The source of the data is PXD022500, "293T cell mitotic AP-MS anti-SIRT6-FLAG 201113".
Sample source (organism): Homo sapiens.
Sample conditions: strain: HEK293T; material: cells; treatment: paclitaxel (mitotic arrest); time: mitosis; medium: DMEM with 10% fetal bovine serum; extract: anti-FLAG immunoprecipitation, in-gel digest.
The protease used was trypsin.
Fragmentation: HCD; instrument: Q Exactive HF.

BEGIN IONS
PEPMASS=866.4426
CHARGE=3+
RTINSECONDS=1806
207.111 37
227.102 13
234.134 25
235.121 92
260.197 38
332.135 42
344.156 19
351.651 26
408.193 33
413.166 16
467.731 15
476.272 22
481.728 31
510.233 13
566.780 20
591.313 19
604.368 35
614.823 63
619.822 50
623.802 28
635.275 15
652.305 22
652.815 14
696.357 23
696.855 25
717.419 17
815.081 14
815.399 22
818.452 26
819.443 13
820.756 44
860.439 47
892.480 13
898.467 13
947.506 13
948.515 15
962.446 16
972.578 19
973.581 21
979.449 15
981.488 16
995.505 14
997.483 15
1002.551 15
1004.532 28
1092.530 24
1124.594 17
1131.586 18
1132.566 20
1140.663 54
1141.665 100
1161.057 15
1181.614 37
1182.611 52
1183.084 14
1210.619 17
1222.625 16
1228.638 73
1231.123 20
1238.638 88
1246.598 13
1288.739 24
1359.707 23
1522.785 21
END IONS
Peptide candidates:
1. HPDSHQLFIGNLPH(cam)EVDKSELK (toss-up, 60%)
2. HPDSHQLFIGNLPHE(cam)VDKSELK (long shot, 10%)
Annotation for the first candidate: b2 235.121, y10 1238.638, y10^2 619.822, precursor-H2O^3 860.439, y21^3 820.756, b3-H2O 332.135, y2 260.197, y5 604.368, b7^2 408.193, b8^2 481.728, b11^2 623.802, b6^2 351.651, y4 476.272, y13 1522.785, b10^2 566.780, y19^2 1124.594, b8 962.446, b20-NH3^2 1161.057, y16^2 948.515, b17^2 997.483, internal-PH(cam)EVD 635.275, y8 947.506, b11 1246.598